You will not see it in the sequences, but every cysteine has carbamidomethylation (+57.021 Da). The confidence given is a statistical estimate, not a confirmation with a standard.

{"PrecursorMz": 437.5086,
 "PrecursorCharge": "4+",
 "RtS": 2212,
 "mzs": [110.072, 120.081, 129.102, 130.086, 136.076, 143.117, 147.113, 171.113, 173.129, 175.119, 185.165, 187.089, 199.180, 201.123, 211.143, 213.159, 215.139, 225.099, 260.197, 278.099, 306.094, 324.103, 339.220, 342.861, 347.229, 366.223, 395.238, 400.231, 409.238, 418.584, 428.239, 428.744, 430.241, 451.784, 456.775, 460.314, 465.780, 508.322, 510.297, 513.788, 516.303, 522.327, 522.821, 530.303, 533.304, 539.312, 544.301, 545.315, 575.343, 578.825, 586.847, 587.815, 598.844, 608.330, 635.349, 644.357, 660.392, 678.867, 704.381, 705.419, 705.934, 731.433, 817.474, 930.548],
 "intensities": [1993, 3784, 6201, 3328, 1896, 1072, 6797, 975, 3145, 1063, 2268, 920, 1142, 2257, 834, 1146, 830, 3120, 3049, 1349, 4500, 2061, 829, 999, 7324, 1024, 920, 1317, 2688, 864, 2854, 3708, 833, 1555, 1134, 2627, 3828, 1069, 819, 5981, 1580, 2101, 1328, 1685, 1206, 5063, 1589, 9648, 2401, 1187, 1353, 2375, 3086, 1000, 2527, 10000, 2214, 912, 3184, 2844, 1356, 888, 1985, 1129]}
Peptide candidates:
1) ISHTKLHLLEDLSIK, probability 99%
PTMs: none
Chemical formula: C79H135N21O23
Calculated mass: 1746.0040 Da
Cleavages seen: 11 of 14
Residues the ladder does not order: T4-H7
Peak annotations:
| m/z | ion |
|---|---|
| 110.072 | imm. H |
| 129.102 | y1-H2O |
| 130.086 | y1-NH3 |
| 147.113 | y1 |
| 173.129 | a2 |
| 201.123 | b2 |
| 225.099 | SH internal |
| 260.197 | y2 |
| 347.229 | y3 |
| 400.231 | b7-H2O(2+) |
| 409.238 | b7(2+) |
| 456.775 | b8-H2O(2+) |
| 460.314 | y4 |
| 465.780 | b8(2+) |
| 516.303 | y13(3+) |
| 522.327 | b9(2+) |
| 545.315 | y14(3+) |
| 575.343 | y5 |
| 586.847 | b10(2+) |
| 635.349 | b11-H2O(2+) |
| 644.357 | b11(2+) |
| 704.381 | y6 |
| 705.419 | y12(2+) |
| 817.474 | b7 |
| 930.548 | b8 |

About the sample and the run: The sample: run type: standard. Fragment ions were generated by HCD. Material: synthetic peptides.